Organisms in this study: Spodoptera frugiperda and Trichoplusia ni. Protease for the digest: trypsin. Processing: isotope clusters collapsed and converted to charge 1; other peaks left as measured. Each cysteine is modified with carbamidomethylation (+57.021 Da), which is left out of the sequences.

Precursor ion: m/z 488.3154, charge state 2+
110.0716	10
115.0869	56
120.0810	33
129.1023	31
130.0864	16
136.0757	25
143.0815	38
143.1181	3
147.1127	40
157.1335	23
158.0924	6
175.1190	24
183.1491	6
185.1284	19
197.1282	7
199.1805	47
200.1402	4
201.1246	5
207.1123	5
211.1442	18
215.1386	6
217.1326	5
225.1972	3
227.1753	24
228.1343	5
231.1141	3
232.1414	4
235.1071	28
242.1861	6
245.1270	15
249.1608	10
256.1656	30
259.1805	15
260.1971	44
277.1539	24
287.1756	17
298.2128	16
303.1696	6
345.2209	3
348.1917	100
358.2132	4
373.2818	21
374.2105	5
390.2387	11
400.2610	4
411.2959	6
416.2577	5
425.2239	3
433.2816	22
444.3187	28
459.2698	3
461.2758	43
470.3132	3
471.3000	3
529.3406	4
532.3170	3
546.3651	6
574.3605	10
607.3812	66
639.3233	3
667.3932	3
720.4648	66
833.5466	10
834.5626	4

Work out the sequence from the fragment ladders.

Precursor: m/z 488.3154; charge: 2+; neutral mass: 974.616 Da.

y series, read from the C-terminus, beginning at water plus a proton (19.018):
y1 147.1127: +128.0949 = K
y2 260.1971: +113.0844 = L/I
y3 373.2818: +113.0847 = L/I
y4 444.3187: +71.0369 = A
y5 607.3812: +163.0625 = Y
y6 720.4648: +113.0836 = L/I
y7 833.5466: +113.0818 = L/I
From the last y ion to the whole peptide (MH+): 142.08 = a gap consistent with A + A

b series, N-terminal end first, starting from the mass of a proton (1.007):
b2 143.0815: +142.0742 = a gap consistent with A + A
b3 256.1656: +113.0841 = L/I
b5 532.3170: +276.1514 = a gap that could be L/I + Y

That gives {142.0742}LLYALLK; these steps do not settle the rest. Leu and Ile weigh the same, so both are written L.

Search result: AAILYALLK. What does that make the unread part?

- AA: calculated 142.074, observed 142.0742
Peptide mass: 974.616 Da (calculated).

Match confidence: very high, 99%
Assignments: 115.0869 a2, 129.1023 y1-18, 130.0864 y1-17, 136.0757 Imm-Y, 143.0815 b2, 147.1127 y1, 242.1861 y2-18, 256.1656 b3, 260.1971 y2, 298.2128 int(AIL), 348.1917 int(LYA), 373.2818 y3, 390.2387 int(ILY), 444.3187 y4, 461.2758 int(AILY), 532.3170 b5, 607.3812 y5, 720.4648 y6, 833.5466 y7